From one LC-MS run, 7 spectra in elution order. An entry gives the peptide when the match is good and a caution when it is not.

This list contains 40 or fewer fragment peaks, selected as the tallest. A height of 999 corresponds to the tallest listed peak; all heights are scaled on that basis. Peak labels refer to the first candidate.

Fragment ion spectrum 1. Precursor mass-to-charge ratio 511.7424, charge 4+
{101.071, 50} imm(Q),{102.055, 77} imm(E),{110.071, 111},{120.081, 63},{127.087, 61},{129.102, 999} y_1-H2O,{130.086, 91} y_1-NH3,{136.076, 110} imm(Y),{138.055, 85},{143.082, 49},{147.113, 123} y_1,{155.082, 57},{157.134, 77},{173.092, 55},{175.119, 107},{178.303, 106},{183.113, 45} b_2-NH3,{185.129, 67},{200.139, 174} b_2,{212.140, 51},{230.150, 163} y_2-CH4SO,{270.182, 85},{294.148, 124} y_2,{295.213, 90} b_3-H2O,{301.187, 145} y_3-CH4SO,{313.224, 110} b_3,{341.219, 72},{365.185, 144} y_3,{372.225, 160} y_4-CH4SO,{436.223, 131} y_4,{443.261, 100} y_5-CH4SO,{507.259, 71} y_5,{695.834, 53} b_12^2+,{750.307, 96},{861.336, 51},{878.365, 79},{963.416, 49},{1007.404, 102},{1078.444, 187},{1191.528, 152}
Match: AKLAEQAERYDDM[+15.9949]AAAM[+15.9949]K (highly likely)
Formula: C84H138N24O31S2; Monoisotopic mass: 2042.9401 Da; Precursor error: +0.2 ppm

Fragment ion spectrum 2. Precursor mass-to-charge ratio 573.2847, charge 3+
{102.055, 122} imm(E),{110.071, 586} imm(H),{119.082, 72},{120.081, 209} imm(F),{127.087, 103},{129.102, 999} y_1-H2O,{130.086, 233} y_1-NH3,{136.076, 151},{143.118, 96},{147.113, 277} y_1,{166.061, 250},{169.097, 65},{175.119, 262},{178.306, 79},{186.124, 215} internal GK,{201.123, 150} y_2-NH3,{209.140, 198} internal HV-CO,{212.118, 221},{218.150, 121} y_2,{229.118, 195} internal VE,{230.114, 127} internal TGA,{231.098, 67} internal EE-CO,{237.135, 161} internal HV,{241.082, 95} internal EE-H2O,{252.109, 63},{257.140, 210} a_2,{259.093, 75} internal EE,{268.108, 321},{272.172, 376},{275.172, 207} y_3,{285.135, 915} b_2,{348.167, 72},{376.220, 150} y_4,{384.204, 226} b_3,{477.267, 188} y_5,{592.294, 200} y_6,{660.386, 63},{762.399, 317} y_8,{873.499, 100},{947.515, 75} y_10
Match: FHVEEEGKGIDTTGAK (almost certain)
Formula: C74H116N20O27; Monoisotopic mass: 1716.8319 Da; Precursor error: +0.2 ppm

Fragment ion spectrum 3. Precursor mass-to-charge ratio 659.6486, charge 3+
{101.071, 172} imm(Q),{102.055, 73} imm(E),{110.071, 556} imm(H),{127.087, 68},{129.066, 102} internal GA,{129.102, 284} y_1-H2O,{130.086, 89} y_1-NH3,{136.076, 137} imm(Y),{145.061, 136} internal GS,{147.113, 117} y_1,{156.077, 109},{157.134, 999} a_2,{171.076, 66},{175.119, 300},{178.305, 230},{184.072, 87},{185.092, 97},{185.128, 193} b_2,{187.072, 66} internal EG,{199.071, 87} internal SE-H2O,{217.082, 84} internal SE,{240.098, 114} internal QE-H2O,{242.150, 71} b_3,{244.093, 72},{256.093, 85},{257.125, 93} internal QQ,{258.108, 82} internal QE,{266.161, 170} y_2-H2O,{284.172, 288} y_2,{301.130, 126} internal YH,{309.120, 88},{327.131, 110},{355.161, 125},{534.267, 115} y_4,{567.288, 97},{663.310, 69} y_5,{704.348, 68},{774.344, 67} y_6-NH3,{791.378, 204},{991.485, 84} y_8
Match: AIGSGSEGAQQSLQESYHK (highly likely)
Formula: C82H129N25O32; Monoisotopic mass: 1975.9235 Da; Precursor error: +0.2 ppm

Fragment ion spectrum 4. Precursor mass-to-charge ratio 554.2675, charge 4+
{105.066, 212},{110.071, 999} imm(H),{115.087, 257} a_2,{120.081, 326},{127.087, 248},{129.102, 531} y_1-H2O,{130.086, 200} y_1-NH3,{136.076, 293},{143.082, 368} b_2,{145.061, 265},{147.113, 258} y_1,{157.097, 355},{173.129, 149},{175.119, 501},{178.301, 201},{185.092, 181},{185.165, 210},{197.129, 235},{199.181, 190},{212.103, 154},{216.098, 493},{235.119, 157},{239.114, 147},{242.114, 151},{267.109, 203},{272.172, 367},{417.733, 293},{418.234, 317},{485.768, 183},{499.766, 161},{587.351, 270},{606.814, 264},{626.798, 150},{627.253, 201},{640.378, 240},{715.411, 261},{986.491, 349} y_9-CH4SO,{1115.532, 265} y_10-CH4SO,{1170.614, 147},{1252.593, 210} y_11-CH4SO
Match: AAVPSGASTGVHEALEM[+15.9949]RDGDK (about even)

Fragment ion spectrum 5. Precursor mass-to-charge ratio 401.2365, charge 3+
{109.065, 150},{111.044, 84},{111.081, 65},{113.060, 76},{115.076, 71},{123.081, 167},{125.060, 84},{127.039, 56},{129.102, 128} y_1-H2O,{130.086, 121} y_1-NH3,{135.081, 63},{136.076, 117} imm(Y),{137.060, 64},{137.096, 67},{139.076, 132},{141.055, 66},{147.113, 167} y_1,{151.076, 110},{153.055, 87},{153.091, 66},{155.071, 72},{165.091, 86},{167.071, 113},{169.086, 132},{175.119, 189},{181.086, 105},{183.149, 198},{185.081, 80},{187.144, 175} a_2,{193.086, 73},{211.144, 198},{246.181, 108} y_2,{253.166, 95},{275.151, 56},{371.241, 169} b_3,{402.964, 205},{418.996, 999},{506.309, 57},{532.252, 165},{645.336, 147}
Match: TLRYPDPLVK (highly likely)
Formula: C56H92N14O15; Monoisotopic mass: 1200.6867 Da; Precursor error: +0.8 ppm

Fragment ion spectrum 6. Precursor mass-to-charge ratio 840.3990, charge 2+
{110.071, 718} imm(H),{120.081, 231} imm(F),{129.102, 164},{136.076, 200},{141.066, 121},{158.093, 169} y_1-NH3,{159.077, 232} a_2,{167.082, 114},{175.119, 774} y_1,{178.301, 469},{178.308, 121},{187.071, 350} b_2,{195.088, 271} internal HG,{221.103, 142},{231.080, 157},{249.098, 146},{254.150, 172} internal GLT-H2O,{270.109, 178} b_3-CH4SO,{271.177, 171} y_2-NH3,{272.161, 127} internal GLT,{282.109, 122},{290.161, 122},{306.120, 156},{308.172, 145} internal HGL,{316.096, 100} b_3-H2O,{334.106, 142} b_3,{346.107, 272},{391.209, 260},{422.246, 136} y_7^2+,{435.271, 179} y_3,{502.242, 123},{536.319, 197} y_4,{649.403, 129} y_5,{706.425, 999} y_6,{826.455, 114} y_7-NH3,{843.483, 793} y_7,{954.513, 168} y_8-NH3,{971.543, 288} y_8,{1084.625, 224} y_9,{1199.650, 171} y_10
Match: GEM[+15.9949]M[+15.9949]DLQHGLTFLR (almost certain)
Formula: C71H114N20O23S2; Monoisotopic mass: 1678.7807 Da; Precursor error: +1.6 ppm

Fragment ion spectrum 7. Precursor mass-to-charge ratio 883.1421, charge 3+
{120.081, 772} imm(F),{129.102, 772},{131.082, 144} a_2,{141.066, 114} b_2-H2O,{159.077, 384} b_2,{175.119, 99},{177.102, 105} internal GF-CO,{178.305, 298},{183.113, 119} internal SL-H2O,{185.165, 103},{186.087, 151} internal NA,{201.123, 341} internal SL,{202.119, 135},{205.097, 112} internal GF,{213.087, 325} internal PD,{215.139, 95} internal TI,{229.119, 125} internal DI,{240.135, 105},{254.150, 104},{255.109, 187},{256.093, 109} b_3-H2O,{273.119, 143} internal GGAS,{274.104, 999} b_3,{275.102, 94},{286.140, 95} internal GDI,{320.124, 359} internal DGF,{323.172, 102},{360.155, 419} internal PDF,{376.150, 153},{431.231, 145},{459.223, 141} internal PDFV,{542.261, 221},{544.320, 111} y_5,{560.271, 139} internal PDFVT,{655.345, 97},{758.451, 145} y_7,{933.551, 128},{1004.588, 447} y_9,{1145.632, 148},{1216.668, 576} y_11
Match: TGDIDGFLVGGASLKPDFVTIINARA (highly likely)
Formula: C119H191N31O37; Monoisotopic mass: 2646.4017 Da; Precursor error: +1.0 ppm

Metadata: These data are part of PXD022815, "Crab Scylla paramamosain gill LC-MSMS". This one is from Scylla paramamosain. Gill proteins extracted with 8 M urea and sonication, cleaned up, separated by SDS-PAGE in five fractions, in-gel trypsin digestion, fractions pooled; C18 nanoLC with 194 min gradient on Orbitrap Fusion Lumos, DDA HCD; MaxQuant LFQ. Digestion: trypsin. Fragmentation: HCD; instrument: Orbitrap Fusion Lumos.